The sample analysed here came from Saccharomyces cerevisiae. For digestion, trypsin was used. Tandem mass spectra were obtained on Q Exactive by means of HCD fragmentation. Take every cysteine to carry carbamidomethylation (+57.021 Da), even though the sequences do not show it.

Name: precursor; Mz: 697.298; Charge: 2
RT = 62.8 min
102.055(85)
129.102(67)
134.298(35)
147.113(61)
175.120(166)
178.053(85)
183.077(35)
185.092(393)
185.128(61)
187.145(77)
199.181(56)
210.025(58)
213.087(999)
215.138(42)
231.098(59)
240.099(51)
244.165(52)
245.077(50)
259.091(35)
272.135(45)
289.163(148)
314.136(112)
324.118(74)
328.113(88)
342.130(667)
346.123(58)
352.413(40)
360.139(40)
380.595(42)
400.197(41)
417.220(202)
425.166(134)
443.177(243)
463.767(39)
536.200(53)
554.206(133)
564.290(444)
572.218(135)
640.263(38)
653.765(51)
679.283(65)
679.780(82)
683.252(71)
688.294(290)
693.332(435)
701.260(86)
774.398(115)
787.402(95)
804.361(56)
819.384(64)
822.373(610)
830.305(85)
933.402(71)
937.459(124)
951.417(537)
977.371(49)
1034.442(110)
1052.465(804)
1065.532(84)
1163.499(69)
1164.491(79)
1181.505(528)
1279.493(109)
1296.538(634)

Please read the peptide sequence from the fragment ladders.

Taking the precursor at m/z 697.298 with its charge of 2+, we get a neutral mass of 1392.581 Da.

y series, reading in from the C-terminus, initial value water plus a proton (19.018):
y1 175.120: +156.102 = R
y2 289.163: +114.043 = N
y3 417.220: +128.057 = Q
y4 564.290: +147.070 = F
y5 693.332: +129.042 = E
y6 822.373: +129.041 = E
y7 951.417: +129.044 = E
y8 1052.465: +101.048 = T
y9 1181.505: +129.040 = E
y10 1296.538: +115.033 = D
Last y ion to MH+: 97.05 = P

b series from the N-terminal end, starting value H+ (1.007):
b2 213.087: +212.080 = a mass that would fit D + P
b3 342.130: +129.043 = E
b4 443.177: +101.047 = T
b5 572.218: +129.041 = E
b6 701.260: +129.042 = E
b7 830.305: +129.045 = E
b8 977.371: +147.066 = F
Last b -> MH+ - H2O (whole peptide): 398.21 = a stretch that the mass alone does not identify

Result: PDETEEEFQNR, 1392.579 Da (calculated).

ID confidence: secure, 99%
Peaks accounted for: 102.055 -> immonium E; 175.120 -> y1; 185.092 -> a2; 213.087 -> b2; 231.098 -> int(ET); 245.077 -> int(DE); 259.091 -> int(EE); 272.135 -> y2-NH3; 289.163 -> y2; 314.136 -> a3; 324.118 -> b3-H2O; 328.113 -> int(DET-H2O); 342.130 -> b3; 346.123 -> int(DET); 360.139 -> int(ETE); 400.197 -> y3-NH3; 417.220 -> y3; 425.166 -> b4-H2O; 443.177 -> b4; 554.206 -> b5-H2O; 564.290 -> y4; 572.218 -> b5; 640.263 -> y10-NH3++; 683.252 -> b6-H2O; 688.294 -> precursor-H2O++; 693.332 -> y5; 701.260 -> b6; 804.361 -> y6-H2O; 822.373 -> y6; 830.305 -> b7; 933.402 -> y7-H2O; 951.417 -> y7; 977.371 -> b8; 1052.465 -> y8; 1163.499 -> y9-H2O; 1164.491 -> y9-NH3; 1181.505 -> y9; 1296.538 -> y10